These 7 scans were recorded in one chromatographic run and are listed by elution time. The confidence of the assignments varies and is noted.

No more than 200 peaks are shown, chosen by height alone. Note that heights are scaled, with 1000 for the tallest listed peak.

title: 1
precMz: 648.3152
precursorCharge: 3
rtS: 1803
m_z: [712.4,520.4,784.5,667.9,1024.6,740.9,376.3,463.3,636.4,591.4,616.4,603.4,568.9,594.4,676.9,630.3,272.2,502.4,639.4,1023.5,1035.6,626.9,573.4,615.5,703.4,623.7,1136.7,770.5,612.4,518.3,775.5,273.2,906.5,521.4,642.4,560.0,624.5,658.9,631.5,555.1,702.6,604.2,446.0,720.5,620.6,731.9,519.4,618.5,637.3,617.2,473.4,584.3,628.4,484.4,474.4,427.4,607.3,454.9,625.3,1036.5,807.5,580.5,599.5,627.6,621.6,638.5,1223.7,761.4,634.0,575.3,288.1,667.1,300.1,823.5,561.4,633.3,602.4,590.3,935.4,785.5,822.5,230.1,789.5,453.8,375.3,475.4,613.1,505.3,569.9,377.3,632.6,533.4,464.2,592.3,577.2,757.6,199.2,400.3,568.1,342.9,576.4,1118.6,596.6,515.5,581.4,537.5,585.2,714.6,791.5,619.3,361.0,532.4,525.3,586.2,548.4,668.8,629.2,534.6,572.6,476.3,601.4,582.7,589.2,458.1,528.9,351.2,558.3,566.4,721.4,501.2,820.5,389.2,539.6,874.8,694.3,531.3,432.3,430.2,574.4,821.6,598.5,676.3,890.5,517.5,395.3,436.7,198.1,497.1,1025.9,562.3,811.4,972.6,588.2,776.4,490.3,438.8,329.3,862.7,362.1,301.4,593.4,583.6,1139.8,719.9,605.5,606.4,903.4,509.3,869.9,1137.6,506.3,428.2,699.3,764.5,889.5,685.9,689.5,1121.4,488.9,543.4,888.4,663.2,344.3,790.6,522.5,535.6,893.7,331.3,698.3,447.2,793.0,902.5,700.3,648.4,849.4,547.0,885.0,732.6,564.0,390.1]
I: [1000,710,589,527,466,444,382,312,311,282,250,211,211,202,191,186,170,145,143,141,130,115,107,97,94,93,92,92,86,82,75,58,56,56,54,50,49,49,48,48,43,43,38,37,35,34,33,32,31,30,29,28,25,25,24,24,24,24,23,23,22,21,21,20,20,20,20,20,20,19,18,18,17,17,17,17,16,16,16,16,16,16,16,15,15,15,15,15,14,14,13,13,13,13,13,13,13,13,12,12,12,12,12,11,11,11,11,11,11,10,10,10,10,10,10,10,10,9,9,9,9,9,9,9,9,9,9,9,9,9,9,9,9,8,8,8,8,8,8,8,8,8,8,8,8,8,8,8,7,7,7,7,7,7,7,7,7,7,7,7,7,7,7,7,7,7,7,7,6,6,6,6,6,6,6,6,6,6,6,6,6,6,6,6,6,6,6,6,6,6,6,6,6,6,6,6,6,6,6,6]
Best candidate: (tmt)-AESEEMETSQ(deam)AGSK(tmt) (confidence 99%)
Error: -0.3 ppm; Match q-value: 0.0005
Marked peaks: {"376.3": "y1+", "377.3": "y1+ M+1", "454.9": "y7++", "463.3": "y2+", "464.2": "y2+ M+1", "502.4": "y3-H2O+", "518.3": "b7++", "520.4": "y3+", "521.4": "y3+ M+1", "568.9": "b8++", "573.4": "y4-H2O+", "574.4": "y4-H2O+ M+1", "591.4": "y4+", "592.3": "y4+ M+1", "603.4": "b9-H2O++", "612.4": "b9++", "628.4": "b4-H2O+", "629.2": "b4-H2O+ M+1", "667.9": "b10-H2O++", "676.9": "b10++", "703.4": "y5-NH3+ or b11-H2O++", "712.4": "b11++", "720.5": "y5+", "721.4": "y5+ M+1", "731.9": "b12-H2O++", "740.9": "b12++", "784.5": "b13++", "807.5": "y6+", "906.5": "b6+", "1035.6": "b7+", "1036.5": "b7+ M+1", "1136.7": "b8+", "1137.6": "b8+ M+1"}

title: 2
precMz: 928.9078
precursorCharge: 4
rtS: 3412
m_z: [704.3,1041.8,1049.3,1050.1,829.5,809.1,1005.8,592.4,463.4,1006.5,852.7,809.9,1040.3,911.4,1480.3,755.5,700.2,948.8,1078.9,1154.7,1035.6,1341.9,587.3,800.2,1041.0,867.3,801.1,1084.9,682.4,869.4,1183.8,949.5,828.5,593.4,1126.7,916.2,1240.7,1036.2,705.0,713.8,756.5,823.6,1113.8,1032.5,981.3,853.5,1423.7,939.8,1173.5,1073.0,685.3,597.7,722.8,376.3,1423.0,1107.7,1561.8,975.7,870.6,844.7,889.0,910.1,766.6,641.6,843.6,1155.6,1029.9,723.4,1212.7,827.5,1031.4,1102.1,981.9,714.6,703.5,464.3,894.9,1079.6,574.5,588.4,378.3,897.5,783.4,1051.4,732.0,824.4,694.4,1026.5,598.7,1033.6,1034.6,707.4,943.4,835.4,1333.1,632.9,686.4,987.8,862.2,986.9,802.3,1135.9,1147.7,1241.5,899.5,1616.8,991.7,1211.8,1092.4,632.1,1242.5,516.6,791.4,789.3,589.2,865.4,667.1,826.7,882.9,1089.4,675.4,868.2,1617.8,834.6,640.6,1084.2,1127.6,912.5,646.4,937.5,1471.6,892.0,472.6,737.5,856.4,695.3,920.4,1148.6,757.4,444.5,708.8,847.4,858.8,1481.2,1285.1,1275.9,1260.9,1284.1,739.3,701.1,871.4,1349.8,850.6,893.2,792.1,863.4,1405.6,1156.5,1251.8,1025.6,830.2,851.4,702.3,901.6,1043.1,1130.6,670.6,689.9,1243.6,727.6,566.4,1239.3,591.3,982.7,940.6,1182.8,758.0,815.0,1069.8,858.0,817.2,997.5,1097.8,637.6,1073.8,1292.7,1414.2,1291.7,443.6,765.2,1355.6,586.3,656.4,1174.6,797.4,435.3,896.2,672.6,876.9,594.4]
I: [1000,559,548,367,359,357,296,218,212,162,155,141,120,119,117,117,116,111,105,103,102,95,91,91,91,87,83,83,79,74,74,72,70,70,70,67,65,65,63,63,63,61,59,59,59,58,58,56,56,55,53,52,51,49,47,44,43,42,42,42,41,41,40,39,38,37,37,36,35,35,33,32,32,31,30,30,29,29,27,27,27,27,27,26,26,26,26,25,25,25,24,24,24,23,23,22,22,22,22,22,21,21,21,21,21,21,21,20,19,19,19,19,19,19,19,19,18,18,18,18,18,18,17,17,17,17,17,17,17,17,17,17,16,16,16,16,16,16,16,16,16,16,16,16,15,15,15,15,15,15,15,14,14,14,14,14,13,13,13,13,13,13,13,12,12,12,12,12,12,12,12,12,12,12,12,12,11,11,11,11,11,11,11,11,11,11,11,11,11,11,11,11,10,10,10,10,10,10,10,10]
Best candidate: (tmt)-GYN(deam)HGQGSYSYSNSYNSPGGGGGSDYNYESK(tmt) (confidence 65%); or (tmt)-GYNHGQ(deam)GSYSYSNSYNSPGGGGGSDYNYESK(tmt) (confidence 20%)
Marked peaks for the first candidate: {"376.3": "y1+", "463.4": "y2+", "464.3": "y2+ M+1", "592.4": "y3+", "593.4": "y3+ M+1", "755.5": "y4+", "756.5": "y4+ M+1", "809.1": "y14++", "852.7": "y15++", "867.3": "b14++", "948.8": "b15++", "1005.8": "b16++", "1031.4": "b8+", "1032.5": "y6+", "1033.6": "y6+ M+1", "1040.3": "b17-H2O++ or b17-NH3++", "1049.3": "b17++", "1147.7": "y7+", "1148.6": "y7+ M+1", "1154.7": "b20++", "1341.9": "y23++", "1616.8": "y14+", "1617.8": "y14+ M+1"}

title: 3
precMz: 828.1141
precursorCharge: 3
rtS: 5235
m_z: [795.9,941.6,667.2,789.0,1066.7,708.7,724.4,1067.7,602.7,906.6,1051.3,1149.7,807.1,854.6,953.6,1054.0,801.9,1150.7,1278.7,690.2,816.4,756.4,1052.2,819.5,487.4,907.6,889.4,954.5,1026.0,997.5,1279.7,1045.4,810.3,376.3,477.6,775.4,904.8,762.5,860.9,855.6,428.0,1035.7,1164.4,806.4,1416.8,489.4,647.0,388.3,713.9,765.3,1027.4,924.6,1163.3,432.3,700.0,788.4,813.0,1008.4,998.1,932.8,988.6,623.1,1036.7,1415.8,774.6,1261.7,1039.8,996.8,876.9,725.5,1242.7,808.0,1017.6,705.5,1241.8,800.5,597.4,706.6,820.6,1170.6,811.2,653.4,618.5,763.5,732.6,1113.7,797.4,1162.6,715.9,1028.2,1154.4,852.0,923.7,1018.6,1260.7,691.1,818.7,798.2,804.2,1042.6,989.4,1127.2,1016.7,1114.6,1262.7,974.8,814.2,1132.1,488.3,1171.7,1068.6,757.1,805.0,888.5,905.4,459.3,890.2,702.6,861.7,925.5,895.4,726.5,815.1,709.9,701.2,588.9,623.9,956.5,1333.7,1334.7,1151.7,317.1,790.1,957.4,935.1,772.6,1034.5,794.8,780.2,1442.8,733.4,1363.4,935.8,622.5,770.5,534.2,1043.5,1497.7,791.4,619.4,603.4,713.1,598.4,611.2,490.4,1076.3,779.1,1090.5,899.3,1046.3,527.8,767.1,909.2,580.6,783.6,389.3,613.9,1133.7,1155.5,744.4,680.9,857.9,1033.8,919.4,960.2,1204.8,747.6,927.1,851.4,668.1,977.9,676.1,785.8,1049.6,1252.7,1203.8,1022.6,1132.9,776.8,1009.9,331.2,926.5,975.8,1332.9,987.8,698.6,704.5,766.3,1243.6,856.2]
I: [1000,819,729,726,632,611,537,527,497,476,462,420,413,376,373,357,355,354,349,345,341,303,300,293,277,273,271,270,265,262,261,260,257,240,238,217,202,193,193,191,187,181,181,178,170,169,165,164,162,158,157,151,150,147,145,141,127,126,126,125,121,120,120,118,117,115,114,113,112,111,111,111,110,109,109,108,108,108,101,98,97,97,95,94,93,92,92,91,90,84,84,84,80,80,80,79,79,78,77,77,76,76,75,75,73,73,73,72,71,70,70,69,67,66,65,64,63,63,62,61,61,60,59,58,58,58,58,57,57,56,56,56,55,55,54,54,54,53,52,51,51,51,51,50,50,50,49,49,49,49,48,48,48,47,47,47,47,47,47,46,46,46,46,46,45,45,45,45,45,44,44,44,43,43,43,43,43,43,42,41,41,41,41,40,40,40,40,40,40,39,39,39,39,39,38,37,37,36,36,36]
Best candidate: (tmt)-TTPPVEVLHEN(deam)ESGGSEIK(tmt) (confidence 85%)
Error: +8.1 ppm
Marked peaks: {"376.3": "y1+", "432.3": "b2+", "489.4": "y2+", "490.4": "y2+ M+1", "602.7": "b9++", "618.5": "y3+", "619.4": "y3+ M+1", "667.2": "b10++", "705.5": "y4+", "708.7": "y11++", "724.4": "b11++", "762.5": "y5+", "763.5": "y5+ M+1", "789.0": "b12++", "819.5": "y6+", "820.6": "y6+ M+1", "854.6": "b6+", "855.6": "b6+ M+1", "888.5": "y7-H2O+", "906.6": "y7+", "907.6": "y7+ M+1", "953.6": "b7+", "954.5": "b7+ M+1", "997.5": "b17++", "1026.0": "y17++", "1035.7": "y8+", "1036.7": "y8+ M+1", "1054.0": "b18++", "1066.7": "b8+", "1067.7": "b8+ M+1", "1203.8": "b9+", "1416.8": "y11+"}

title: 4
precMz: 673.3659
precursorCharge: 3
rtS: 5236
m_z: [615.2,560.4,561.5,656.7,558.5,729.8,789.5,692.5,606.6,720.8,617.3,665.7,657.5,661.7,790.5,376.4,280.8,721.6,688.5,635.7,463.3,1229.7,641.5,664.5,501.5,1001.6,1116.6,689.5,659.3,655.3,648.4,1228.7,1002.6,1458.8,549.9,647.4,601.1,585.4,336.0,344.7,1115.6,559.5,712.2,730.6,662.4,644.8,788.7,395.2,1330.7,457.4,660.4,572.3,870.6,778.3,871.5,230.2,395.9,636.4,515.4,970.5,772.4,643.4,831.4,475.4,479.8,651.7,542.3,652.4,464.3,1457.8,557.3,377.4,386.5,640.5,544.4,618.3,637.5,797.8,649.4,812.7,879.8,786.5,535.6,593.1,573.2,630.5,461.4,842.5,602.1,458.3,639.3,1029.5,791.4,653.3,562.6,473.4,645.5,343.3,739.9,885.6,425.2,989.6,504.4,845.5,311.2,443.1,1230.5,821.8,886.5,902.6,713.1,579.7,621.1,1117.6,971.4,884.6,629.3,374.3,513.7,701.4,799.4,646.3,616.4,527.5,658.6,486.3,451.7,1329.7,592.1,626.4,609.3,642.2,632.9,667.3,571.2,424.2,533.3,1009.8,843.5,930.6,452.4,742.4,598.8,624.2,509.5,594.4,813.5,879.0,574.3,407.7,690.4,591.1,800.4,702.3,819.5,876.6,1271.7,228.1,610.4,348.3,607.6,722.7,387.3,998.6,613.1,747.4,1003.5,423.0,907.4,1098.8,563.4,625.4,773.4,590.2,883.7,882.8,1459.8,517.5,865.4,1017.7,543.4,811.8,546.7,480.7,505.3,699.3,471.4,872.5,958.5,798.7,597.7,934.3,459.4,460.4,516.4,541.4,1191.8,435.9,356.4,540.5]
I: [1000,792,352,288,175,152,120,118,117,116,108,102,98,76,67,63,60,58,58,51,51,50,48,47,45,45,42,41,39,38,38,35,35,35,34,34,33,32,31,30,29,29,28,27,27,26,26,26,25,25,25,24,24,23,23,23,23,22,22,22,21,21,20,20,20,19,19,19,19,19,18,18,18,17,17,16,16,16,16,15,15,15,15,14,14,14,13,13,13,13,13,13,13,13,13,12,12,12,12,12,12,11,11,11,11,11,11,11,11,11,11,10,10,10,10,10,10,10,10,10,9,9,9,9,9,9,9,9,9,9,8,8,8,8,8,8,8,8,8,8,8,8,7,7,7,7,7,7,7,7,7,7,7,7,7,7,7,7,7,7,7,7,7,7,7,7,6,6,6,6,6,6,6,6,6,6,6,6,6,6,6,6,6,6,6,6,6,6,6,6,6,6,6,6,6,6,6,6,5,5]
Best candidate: (tmt)-LDNSPNMNITQPSK(tmt) at M+1 (confidence 70%); or (tmt)-LDNSPNMN(deam)ITQPSK(tmt) (confidence 15%); or (tmt)-LDNSPN(deam)MNITQPSK(tmt) (confidence 10%)
Marked peaks for the first candidate: {"280.8": "y3++", "344.7": "y4++", "376.4": "y1+", "377.4": "y1+ M+1", "463.3": "y2+", "464.3": "y2+ M+1", "558.5": "b8++", "560.4": "y3+", "561.5": "y3+ M+1", "572.3": "b3+", "615.2": "b9++", "641.5": "b4-H2O+", "656.7": "b10-H2O++", "659.3": "b4+", "665.7": "b10++", "688.5": "y4+", "720.8": "b11-H2O++ or b11-NH3++", "729.8": "b11++", "789.5": "y5+", "790.5": "y5+ M+1", "870.6": "b6+", "1001.6": "b7+", "1002.6": "b7+ M+1", "1115.6": "b8+", "1228.7": "b9+"}

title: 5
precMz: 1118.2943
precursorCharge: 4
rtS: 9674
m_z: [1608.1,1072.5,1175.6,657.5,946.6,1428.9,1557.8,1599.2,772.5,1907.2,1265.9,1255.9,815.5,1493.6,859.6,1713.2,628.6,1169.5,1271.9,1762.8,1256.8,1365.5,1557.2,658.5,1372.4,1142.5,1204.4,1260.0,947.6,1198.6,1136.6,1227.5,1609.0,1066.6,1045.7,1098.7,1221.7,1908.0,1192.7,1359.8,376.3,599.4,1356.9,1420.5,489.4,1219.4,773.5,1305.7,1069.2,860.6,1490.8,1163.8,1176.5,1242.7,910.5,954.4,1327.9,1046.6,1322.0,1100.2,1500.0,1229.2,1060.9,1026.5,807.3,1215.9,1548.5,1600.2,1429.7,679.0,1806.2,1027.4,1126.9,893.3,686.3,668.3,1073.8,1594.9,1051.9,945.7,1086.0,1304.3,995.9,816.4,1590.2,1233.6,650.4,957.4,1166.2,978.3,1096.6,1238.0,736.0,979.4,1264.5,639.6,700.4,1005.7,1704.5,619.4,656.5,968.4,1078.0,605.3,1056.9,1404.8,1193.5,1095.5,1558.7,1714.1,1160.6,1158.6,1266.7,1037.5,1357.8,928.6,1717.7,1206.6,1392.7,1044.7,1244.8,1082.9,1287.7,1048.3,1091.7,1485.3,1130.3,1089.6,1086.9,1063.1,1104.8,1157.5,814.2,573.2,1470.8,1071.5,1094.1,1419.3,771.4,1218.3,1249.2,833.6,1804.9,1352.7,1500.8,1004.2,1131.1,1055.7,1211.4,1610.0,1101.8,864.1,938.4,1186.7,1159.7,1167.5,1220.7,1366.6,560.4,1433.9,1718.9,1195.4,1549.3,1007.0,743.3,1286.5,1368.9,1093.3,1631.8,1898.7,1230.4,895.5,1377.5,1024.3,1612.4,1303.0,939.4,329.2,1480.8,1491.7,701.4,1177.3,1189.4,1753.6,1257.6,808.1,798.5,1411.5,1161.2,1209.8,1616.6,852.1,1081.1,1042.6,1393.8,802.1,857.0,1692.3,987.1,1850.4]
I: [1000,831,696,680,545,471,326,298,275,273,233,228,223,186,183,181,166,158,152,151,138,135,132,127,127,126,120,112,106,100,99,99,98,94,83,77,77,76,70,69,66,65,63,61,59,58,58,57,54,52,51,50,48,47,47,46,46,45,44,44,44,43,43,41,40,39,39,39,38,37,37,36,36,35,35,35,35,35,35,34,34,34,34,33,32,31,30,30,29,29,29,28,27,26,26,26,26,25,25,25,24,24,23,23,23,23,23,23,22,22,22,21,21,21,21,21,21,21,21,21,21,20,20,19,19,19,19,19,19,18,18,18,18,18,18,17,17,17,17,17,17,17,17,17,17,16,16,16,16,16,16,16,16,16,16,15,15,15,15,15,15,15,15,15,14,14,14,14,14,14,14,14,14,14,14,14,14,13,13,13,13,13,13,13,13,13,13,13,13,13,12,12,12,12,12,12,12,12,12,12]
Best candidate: (tmt)-MPDIEPNSEN(deam)NC(cam)SSSDIVNGHSEIEQTPLVSSDPALK(tmt) (confidence 35%); or (tmt)-MPDIEPNSENNC(cam)SSSDIVN(deam)GHSEIEQTPLVSSDPALK(tmt) (confidence 30%); or (tmt)-MPDIEPNSENN(deam)C(cam)SSSDIVNGHSEIEQTPLVSSDPALK(tmt) (confidence 15%)
Marked peaks for the first candidate: {"376.3": "y1+", "489.4": "y2+", "628.6": "y10++", "657.5": "y4+", "658.5": "y4+ M+1", "772.5": "y5+", "773.5": "y5+ M+1", "815.5": "b5+", "816.4": "b5+ M+1", "859.6": "y6+", "860.6": "y6+ M+1", "946.6": "y7+", "947.6": "y7+ M+1", "1045.7": "y8+", "1046.6": "y8+ M+1", "1069.2": "y18++", "1096.6": "b8-NH3+", "1175.6": "y20++", "1242.7": "b9+", "1255.9": "y10+", "1256.8": "y10+ M+1", "1356.9": "y11+", "1372.4": "b23++", "1428.9": "b24++", "1493.6": "b25++", "1599.2": "b27-H2O++", "1608.1": "b27++", "1713.2": "b29++", "1762.8": "b30++"}

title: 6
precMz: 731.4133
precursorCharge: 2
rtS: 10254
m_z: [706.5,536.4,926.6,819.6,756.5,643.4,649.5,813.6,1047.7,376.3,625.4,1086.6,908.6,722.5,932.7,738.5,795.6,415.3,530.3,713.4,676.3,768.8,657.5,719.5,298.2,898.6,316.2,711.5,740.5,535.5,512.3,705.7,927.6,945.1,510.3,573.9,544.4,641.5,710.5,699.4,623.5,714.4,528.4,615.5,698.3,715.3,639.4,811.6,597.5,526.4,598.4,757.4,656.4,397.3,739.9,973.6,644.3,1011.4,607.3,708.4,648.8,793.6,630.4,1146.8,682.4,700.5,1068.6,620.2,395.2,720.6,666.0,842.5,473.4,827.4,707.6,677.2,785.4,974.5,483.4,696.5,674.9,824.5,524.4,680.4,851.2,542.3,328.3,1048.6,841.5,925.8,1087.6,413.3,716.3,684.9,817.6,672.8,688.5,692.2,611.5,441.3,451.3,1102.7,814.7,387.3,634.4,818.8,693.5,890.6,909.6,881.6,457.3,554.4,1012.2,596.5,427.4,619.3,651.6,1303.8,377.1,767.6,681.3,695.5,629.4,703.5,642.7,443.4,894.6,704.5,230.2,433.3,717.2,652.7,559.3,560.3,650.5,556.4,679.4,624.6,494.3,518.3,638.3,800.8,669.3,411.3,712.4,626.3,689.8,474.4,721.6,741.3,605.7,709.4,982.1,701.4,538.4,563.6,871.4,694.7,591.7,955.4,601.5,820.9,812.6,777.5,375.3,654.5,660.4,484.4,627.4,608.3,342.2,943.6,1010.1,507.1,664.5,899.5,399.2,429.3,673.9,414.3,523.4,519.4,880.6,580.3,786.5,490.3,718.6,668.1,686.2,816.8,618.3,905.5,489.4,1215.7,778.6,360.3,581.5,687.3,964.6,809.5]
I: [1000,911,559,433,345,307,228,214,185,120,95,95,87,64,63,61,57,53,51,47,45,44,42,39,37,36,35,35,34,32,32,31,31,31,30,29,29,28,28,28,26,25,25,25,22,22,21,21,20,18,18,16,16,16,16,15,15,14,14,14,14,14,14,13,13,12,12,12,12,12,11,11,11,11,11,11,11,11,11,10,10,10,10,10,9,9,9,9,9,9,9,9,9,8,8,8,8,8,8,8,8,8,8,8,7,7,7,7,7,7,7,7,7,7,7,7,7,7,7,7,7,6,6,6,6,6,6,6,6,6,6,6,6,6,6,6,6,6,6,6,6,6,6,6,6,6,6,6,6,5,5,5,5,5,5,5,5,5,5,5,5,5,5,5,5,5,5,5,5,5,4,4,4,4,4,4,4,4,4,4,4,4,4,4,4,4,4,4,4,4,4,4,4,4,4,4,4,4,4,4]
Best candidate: DSLVDIIGIC(cam)K(tmt) (confidence 99%)
Error: +0.6 ppm; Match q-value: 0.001
Marked peaks: {"298.2": "b3-H2O+", "316.2": "b3+", "376.3": "y1+", "415.3": "b4+", "512.3": "b5-H2O+", "530.3": "b5+", "536.4": "y2+", "573.9": "y8++", "615.5": "a6+", "625.4": "b6-H2O+", "626.3": "b6-H2O+ M+1", "643.4": "b6+", "644.3": "b6+ M+1", "649.5": "y3+", "650.5": "y3+ M+1", "706.5": "y4+", "707.6": "y4+ M+1", "722.5": "precursor-H2O++", "738.5": "b7-H2O+", "756.5": "b7+", "757.4": "b7+ M+1", "795.6": "b8-H2O+", "813.6": "b8+", "814.7": "b8+ M+1", "819.6": "y5+", "898.6": "a9+", "908.6": "b9-H2O+", "909.6": "b9-H2O+ M+1", "926.6": "b9+", "927.6": "b9+ M+1", "932.7": "y6+", "1047.7": "y7+", "1048.6": "y7+ M+1", "1086.6": "b10+", "1087.6": "b10+ M+1"}

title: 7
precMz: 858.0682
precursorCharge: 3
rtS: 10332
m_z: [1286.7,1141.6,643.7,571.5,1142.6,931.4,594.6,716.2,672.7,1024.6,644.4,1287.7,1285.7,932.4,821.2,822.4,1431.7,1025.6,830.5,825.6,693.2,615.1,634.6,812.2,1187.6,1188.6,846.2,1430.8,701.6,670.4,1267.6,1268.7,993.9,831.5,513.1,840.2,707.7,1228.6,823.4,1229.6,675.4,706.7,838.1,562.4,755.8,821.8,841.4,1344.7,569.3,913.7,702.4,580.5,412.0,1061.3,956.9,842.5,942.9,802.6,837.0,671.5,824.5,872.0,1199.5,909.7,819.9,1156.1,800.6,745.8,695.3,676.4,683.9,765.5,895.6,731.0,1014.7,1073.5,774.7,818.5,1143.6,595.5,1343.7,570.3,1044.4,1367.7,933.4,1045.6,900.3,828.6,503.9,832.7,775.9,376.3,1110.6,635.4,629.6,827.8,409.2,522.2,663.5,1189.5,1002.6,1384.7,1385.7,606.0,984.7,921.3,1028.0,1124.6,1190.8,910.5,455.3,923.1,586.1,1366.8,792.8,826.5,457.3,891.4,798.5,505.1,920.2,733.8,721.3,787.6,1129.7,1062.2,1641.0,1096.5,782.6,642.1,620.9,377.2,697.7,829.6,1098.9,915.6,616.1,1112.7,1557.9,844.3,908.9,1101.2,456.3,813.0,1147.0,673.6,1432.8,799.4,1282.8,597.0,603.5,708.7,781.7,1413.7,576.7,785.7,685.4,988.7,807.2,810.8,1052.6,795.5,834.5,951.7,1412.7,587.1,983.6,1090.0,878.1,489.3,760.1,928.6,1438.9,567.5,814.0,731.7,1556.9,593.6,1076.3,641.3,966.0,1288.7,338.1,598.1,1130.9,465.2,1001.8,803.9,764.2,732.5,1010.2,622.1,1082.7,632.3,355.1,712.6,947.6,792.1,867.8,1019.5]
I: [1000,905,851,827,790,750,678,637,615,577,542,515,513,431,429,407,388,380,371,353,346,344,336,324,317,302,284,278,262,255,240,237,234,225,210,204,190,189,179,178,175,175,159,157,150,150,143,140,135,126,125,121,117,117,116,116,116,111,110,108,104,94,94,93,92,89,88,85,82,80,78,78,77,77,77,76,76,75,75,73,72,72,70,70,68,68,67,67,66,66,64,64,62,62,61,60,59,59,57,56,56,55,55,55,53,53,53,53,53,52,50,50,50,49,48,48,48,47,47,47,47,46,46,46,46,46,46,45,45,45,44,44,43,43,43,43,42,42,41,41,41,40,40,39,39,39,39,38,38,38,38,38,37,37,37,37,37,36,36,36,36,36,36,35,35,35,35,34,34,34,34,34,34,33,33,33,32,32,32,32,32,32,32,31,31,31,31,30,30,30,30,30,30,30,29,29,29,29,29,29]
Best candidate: (tmt)-M(ox)GQLFSDYVGSPITC(cam)TC(cam)FSR at M+1 (confidence 85%); or (tmt)-M(ox)GQ(deam)LFSDYVGSPITC(cam)TC(cam)FSR (confidence 15%)
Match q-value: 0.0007
Marked peaks for the first candidate: {"409.2": "y3+", "412.0": "b5++", "562.4": "b3+", "569.3": "y4+", "571.5": "y9++", "615.1": "y10++", "643.7": "y11++", "670.4": "y5+", "671.5": "y5+ M+1", "672.7": "b10++", "675.4": "b4+", "676.4": "b4+ M+1", "693.2": "y12++", "716.2": "b11++", "821.2": "b13++", "822.4": "b5+", "823.4": "b5+ M+1", "830.5": "y6+", "831.5": "y6+ M+1", "931.4": "y7+", "932.4": "y7+ M+1", "1024.6": "b7+", "1025.6": "b7+ M+1", "1141.6": "y9+", "1142.6": "y9+ M+1", "1187.6": "b8+", "1228.6": "y10+", "1229.6": "y10+ M+1", "1267.6": "y11-H2O+", "1285.7": "y11+", "1286.7": "b9+", "1287.7": "b9+ M+1", "1343.7": "b10+", "1384.7": "y12+", "1385.7": "y12+ M+1", "1430.8": "b11+", "1641.0": "b13+"}

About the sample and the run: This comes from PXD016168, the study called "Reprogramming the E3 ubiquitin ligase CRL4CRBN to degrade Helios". Sample source (organism): Homo sapiens. Sample conditions: run type: fraction series; strain: Jurkat; material: cells; health: T-cell acute lymphoblastic leukemia cell line; time: 4 hours; tmt channels: vehicle (DMSO) x3, ALV1 1 µM, ALV2 1 µM; fraction: 13. The protein sample was treated with trypsin for digestion. Instrument = Orbitrap Fusion Lumos; fragmentation = CID. Fragments were measured at unit resolution, so match them within 0.5 m/z.